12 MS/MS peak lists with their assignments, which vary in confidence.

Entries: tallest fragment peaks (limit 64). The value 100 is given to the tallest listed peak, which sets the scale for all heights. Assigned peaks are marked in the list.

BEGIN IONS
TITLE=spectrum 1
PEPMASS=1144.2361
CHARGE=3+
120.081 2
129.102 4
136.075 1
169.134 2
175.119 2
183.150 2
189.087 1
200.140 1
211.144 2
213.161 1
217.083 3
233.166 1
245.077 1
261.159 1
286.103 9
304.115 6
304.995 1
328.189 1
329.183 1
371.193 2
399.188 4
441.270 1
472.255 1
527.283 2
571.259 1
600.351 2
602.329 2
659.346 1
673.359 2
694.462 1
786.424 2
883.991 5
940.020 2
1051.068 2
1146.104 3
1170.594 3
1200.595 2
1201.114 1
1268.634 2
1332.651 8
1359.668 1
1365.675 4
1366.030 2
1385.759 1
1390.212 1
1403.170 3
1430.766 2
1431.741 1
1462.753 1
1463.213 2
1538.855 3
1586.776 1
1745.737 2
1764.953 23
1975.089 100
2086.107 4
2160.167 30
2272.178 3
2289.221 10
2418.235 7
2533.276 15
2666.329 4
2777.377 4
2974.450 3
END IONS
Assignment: none found

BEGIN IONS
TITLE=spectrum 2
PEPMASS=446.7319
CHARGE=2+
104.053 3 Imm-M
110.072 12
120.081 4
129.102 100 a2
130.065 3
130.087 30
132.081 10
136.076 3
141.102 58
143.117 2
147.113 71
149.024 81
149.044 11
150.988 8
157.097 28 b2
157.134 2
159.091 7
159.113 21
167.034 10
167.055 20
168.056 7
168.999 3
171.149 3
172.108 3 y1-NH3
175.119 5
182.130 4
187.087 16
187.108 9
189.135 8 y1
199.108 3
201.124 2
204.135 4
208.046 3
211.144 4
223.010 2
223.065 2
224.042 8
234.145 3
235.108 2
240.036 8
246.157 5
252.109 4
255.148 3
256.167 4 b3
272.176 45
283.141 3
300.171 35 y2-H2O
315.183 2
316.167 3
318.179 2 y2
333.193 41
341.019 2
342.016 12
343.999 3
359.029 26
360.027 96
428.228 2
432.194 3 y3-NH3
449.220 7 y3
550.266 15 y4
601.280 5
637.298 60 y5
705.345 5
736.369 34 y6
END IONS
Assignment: GVVSTMER[Methyl] (0.45) or GVVSTME[Methyl]R (0.45)
Same sequence; the site is what is uncertain.
Protein: Threonine--tRNA ligase 1 (thrS, P18255)

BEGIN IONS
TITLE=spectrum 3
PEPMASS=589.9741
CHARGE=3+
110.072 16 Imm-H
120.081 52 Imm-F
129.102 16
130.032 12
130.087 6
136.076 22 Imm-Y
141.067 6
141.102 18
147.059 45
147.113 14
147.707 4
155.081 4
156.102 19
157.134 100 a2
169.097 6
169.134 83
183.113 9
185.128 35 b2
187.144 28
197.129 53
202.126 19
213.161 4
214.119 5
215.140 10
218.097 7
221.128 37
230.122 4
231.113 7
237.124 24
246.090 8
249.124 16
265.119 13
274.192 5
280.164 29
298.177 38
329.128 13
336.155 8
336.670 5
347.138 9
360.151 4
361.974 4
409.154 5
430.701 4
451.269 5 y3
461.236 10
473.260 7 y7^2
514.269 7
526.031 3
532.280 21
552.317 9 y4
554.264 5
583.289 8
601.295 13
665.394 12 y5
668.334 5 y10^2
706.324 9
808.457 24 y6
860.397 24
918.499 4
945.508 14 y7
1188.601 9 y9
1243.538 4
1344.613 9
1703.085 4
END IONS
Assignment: ALTFFNEHE[Methyl]LTYLR (0.75)

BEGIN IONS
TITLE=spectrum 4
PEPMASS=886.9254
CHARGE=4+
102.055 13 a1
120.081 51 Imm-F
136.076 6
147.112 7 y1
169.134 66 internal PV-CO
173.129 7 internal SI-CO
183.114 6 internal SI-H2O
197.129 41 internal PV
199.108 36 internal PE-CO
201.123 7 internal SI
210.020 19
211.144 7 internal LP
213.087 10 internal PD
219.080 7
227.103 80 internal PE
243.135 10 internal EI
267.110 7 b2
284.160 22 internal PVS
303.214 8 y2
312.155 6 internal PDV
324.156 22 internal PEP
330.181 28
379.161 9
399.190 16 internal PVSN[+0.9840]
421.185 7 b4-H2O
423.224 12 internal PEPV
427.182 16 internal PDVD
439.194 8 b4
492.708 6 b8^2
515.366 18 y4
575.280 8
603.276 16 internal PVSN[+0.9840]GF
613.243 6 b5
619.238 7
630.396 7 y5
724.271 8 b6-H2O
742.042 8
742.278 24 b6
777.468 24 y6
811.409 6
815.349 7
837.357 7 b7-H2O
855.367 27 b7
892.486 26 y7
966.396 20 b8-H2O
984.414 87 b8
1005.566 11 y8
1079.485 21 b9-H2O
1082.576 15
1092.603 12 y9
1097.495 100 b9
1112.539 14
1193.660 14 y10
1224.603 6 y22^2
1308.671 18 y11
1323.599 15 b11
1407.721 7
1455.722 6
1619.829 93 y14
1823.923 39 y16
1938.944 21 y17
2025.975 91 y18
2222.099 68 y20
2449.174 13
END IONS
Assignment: EHTAC[+71.0371]EIELPEPVSN[+0.9840]GFPDVDTSIDFDVLRK (0.85)
Protein: 2-oxoglutarate dehydrogenase E1 component (odhA, P23129)

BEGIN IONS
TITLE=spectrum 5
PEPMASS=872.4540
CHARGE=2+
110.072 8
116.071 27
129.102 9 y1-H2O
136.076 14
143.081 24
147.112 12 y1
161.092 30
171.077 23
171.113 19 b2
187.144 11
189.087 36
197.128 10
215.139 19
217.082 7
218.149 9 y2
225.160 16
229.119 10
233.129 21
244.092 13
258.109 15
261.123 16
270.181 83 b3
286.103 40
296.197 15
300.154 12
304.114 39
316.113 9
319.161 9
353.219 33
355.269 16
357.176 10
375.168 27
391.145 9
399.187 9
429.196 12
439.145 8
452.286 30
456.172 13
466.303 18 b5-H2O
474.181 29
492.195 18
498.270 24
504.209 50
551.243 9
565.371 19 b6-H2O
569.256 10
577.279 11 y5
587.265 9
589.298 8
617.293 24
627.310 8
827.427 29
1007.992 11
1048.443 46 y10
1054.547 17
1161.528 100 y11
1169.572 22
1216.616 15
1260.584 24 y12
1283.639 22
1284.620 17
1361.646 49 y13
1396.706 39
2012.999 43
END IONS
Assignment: IGVLTVLN[Ammonia-loss]GTTDEETAK (0.70)

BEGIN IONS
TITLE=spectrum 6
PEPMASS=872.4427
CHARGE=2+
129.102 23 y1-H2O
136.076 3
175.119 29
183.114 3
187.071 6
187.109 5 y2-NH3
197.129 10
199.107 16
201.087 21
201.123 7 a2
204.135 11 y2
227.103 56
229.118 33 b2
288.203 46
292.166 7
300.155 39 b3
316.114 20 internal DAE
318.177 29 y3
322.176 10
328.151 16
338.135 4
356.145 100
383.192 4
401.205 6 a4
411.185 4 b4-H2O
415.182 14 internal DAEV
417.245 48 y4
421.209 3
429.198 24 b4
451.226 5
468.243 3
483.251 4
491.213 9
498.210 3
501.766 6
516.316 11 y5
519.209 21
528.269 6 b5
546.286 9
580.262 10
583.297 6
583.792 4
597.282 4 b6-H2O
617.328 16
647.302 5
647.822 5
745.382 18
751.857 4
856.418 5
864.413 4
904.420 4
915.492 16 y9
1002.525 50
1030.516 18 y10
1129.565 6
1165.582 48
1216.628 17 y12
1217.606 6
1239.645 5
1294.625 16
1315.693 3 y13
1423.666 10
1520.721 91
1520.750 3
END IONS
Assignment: LDAEVSVDGNN[Deamidated]LVVNGK (0.50) or LDAEVSVDGN[Deamidated]NLVVNGK (0.45)
Same sequence; the site is what is uncertain.
Protein: Glyceraldehyde-3-phosphate dehydrogenase 1 (gapA, P09124)

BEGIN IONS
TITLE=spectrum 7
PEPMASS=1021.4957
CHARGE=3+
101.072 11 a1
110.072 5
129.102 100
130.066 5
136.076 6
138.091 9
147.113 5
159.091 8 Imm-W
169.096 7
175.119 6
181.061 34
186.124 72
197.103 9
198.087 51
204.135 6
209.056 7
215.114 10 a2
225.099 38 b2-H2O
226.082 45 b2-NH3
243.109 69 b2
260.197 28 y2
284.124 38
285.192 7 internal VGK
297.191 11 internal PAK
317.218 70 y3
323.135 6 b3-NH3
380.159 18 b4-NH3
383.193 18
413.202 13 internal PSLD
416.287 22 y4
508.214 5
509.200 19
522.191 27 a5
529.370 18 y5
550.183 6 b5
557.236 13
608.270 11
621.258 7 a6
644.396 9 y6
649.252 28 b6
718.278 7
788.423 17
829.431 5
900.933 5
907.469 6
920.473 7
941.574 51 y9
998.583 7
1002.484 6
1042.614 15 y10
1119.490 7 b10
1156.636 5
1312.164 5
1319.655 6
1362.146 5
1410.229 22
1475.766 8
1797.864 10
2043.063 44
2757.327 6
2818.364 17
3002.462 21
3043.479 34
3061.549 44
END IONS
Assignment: QNPGEVC[Propionamide]PAKWEEGGETLTPSLDLVGKI, carrying an aluminium ion in place of three protons (+23.958 Da) at an undetermined site (0.40)

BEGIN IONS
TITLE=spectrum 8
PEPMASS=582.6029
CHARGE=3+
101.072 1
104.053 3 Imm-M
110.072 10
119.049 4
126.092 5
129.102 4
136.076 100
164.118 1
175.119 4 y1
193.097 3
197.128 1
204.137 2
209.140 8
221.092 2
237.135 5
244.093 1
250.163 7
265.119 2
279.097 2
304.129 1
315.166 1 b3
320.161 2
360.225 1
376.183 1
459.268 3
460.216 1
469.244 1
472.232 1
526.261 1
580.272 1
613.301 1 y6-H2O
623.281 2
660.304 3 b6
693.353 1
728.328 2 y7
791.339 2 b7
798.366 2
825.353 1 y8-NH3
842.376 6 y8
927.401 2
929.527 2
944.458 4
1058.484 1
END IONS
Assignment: KGEMVDMINN[Ammonia-loss]GNGEVR (0.20) or KGEMVDMINNGN[Ammonia-loss]GEVR (0.10) or KGEMVDMIN[Ammonia-loss]NGNGEVR (0.10)
Same sequence; the site is what is uncertain.

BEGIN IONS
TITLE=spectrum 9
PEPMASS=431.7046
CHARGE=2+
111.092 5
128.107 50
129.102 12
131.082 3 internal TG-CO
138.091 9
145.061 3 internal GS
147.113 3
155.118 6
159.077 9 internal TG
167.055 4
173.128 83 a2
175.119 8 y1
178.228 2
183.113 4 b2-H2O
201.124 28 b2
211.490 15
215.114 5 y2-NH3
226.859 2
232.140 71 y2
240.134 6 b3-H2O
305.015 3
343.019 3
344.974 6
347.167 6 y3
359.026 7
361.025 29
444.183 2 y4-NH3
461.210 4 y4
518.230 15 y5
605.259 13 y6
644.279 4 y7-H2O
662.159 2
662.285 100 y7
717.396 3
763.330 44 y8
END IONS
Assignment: VTGSGNN[Deamidated]GR (0.99)
Protein: Dihydrolipoyllysine-residue acetyltransferase component of pyruvate dehydrogenase complex (pdhC, P21883); Stretches of unproven order: none

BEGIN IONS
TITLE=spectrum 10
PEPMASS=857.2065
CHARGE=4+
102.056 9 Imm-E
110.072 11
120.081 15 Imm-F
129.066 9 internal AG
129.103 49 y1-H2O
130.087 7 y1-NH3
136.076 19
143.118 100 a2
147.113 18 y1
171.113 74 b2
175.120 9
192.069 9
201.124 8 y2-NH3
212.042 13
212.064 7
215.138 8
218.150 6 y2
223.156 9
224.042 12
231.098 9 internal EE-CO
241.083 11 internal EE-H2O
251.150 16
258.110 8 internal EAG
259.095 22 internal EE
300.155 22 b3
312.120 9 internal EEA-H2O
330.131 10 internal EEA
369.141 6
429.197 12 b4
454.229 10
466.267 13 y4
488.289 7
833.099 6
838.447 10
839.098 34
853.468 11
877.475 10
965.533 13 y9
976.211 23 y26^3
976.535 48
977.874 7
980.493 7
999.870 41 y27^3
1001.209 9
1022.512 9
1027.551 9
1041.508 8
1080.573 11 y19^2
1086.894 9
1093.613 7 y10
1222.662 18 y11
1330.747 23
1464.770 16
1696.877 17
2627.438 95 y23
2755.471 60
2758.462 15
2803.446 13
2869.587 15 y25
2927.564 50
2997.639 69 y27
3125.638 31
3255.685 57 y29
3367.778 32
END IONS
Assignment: AVEEAGIEPVDRPE[Methyl]IDVEKIEKGESLIFTAK (0.10) or AVEEAGIEPVDRPEIDVE[Methyl]KIEKGESLIFTAK (0.10) or AVEEAGIEPVDR[Methyl]PEIDVEKIEKGESLIFTAK (0.05)
Same sequence; the site is what is uncertain.

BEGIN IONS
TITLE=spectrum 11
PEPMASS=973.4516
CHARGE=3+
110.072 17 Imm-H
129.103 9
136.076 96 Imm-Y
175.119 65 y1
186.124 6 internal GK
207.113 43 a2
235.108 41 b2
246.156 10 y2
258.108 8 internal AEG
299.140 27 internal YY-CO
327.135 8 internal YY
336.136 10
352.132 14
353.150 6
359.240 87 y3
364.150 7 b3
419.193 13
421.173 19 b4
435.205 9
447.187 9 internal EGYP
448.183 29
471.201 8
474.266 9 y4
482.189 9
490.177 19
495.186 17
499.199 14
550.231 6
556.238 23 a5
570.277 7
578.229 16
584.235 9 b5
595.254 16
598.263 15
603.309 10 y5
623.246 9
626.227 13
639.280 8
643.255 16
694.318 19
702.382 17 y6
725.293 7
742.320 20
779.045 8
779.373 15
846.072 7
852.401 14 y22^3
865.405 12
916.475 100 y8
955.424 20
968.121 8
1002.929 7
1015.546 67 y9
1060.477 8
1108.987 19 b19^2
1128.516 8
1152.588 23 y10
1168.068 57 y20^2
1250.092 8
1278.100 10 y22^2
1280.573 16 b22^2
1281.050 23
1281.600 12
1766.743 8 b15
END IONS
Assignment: YAEGYPGKR[+0.9840]YYGGC[+71.0371]EHVDVVEDIAR (0.30)

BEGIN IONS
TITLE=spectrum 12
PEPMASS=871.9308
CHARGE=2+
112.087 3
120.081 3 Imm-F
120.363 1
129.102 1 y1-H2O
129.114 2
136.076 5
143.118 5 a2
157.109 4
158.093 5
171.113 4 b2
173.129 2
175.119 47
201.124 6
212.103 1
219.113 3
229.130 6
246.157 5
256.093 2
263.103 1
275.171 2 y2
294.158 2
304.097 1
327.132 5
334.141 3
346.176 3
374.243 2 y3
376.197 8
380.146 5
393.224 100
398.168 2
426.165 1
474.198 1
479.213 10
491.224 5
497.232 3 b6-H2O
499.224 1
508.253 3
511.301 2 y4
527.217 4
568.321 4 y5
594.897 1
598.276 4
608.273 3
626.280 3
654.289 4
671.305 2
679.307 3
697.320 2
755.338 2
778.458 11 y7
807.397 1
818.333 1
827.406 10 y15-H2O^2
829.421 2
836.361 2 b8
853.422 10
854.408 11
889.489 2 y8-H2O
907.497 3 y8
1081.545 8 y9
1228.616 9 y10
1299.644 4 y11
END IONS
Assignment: AVN[+0.9840]GTAFC[+71.0371]EPIGHVQK (0.90)
Protein: Formate-dependent phosphoribosylglycinamide formyltransferase (purT, P39771)

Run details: Species: Bacillus subtilis subsp. subtilis str. 168. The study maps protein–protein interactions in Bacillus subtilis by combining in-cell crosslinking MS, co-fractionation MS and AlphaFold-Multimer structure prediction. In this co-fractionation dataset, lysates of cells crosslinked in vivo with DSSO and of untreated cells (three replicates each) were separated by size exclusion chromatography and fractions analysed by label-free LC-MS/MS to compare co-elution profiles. Enzymatic digestion was performed using trypsin. MS/MS acquired on Q Exactive.